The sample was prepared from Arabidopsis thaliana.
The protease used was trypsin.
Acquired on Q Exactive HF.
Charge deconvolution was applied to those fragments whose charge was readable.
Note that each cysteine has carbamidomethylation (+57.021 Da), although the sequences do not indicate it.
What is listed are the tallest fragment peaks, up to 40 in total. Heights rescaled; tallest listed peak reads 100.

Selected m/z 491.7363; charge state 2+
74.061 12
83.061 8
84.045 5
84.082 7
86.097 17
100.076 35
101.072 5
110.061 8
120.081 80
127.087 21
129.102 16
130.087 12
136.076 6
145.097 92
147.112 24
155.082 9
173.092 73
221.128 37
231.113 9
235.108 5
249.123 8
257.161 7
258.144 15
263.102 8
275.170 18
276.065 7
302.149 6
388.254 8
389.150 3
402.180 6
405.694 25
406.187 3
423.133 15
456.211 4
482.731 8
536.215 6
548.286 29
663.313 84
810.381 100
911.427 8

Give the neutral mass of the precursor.
981.458 Da [(m/z − 1.00728) × 2].

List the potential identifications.
1. ATFDCLQK (99%)

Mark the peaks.
147.112 (y1), 275.170 (y2), 388.254 (y3), 548.286 (y4), 663.313 (y5), 810.381 (y6), 405.694 (y6 2+), 911.427 (y7), 173.092 (b2), 129.102 (y1-H2O), 130.087 (y1-NH3), 257.161 (y2-H2O), 258.144 (y2-NH3), 155.082 (b2-H2O), 302.149 (b3-H2O), 145.097 (a2), 482.731 (precursor-H2O 2+), 221.128 (internal TF-CO), 231.113 (internal TF-H2O), 235.108 (internal FD-CO), 249.123 (internal TF), 263.102 (internal FD), 276.065 (internal DC), 389.150 (internal DCL), 402.180 (internal CLQ), 423.133 (internal FDC), 536.215 (internal FDCL), 74.061 (imm T), 84.045 (imm Q-NH3), 84.082 (imm K-NH3), 86.097 (imm L/I), 101.072 (imm Q), 120.081 (imm F)